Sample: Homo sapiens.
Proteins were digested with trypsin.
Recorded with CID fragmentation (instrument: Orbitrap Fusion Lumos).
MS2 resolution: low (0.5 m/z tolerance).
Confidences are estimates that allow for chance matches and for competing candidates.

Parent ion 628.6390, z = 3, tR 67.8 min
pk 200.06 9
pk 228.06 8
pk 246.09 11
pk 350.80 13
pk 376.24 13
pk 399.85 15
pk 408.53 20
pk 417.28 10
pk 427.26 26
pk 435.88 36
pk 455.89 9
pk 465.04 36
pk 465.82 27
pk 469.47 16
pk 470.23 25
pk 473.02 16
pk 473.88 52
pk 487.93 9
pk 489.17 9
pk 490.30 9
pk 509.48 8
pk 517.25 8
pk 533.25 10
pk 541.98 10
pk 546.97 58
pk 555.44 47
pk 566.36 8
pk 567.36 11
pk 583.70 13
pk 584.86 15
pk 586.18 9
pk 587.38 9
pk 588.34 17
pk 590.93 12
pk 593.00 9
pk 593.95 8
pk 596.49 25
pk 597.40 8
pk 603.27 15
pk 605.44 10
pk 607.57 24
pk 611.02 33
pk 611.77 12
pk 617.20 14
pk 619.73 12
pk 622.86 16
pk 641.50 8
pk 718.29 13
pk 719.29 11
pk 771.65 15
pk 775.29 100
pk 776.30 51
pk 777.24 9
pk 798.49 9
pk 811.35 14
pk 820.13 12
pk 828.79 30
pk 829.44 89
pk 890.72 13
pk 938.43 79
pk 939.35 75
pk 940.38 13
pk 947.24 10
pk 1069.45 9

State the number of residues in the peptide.
Residue count: 14.

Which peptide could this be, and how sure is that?
NLDK[TMT6plex]DMYGDDLEAR [secure]

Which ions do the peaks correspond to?
246.09 = y2 | 603.27 = y5 | 718.29 = y6 | 775.29 = y7 | 938.43 = y8 | 1069.45 = y9 | 593.00 = y10^2+ | 771.65 = y11^2+ | 828.79 = y12^2+ | 590.93 = y13^3+ | 408.53 = b5^2+ | 473.88 = b6^2+ | 555.44 = b7^2+ | 641.50 = b9^2+ | 798.49 = b5-17 | 200.06 = a2 | 228.06 = b2 or y2-18 | 583.70 = b8^2+ or y10-18^2+ | 820.13 = b12^2+ or y12-18^2+ | 622.86 = p-18^3+ | 776.30 = y7 iso1